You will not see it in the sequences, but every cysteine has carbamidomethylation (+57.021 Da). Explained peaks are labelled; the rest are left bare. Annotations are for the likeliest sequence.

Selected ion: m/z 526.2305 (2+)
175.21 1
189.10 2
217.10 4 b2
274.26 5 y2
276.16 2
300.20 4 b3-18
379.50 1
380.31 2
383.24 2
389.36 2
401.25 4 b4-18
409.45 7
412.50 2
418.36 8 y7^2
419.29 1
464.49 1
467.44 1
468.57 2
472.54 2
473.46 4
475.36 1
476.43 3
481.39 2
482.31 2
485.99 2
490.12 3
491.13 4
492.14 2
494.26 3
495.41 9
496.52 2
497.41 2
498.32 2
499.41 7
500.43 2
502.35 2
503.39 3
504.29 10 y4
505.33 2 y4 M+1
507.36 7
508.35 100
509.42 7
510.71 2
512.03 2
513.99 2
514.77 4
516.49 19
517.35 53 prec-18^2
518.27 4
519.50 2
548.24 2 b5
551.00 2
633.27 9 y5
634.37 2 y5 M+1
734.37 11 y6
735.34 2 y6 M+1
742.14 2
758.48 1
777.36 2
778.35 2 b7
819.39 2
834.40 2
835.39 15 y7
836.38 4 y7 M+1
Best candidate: DTTTEDDVR
Assignment confidence: 0.99
PTMs: none; Matched intensity: 36%; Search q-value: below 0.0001

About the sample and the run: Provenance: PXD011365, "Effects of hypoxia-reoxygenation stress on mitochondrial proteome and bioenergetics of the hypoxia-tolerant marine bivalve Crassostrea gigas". Taxon: Magallana gigas. Sample conditions: material: gill mitochondria; extract: phosphoprotein-enriched mitochondrial proteins. Protease for the digest: trypsin. Fragments were measured at unit resolution, so match them within 0.5 m/z.